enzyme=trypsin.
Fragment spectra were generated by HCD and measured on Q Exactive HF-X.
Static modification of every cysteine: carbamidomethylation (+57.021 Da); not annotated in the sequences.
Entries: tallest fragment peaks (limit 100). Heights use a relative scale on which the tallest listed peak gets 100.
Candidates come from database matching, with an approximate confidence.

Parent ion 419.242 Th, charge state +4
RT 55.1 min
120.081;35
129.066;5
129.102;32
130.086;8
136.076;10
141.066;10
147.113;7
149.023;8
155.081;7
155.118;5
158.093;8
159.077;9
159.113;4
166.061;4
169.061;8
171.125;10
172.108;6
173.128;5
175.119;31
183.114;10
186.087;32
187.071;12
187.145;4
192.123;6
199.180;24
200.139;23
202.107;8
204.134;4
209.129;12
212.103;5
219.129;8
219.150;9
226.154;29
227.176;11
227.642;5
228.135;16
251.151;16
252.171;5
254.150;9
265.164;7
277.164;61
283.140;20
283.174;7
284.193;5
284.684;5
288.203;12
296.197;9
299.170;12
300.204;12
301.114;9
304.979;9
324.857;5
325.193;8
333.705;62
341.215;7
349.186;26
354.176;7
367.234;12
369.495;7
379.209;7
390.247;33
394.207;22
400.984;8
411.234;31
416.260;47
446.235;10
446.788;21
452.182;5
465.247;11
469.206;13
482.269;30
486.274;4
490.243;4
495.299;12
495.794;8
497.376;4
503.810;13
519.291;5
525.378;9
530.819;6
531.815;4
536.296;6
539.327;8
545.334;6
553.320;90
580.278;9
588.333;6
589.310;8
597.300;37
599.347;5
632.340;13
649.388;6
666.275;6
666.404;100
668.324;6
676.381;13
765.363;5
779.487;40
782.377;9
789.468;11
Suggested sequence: KPGQADANLILHQLR
Estimated confidence: 99%
Molecular formula: C73H124N24O21
Calculated monoisotopic mass: 1672.9373 Da
Observed mass: 1672.939 Da
Order taken from the database: K1-P2
Ion assignments: 155.08: int. PG; 158.09: y1-NH3; 159.08: int. AD-CO; 175.12: y1; 186.09: int. GQ; 187.07: int. AD; 199.18: int. LI-CO; 200.14: int. NL-CO; 209.13: b2-NH3; 226.15: b2; 227.18: int. LI; 228.14: int. NL; 251.15: int. LH; 265.16: b3-H2O; 277.16: y4^2; 283.14: int. PGQ; 283.17: b3; 288.20: y2; 299.17: int. ANL; 301.11: int. DAN; 325.19: y5-NH3^2; 333.71: y5^2; 341.22: int. NLI; 354.18: int. PGQA; 379.21: int. LHQ; 390.25: y6^2; 394.21: b4-NH3; 411.23: b4; 416.26: y3; 446.79: y7^2; 465.25: b5-NH3; 469.21: int. PGQAD; 482.27: b5; 495.30: y8-NH3^2; 503.81: y8^2; 530.82: y9-NH3^2; 536.30: y4-NH3; 539.33: y9^2; 553.32: y4; 588.33: y10-NH3^2; 597.30: b6; 666.40: y5; 779.49: y6; 782.38: b8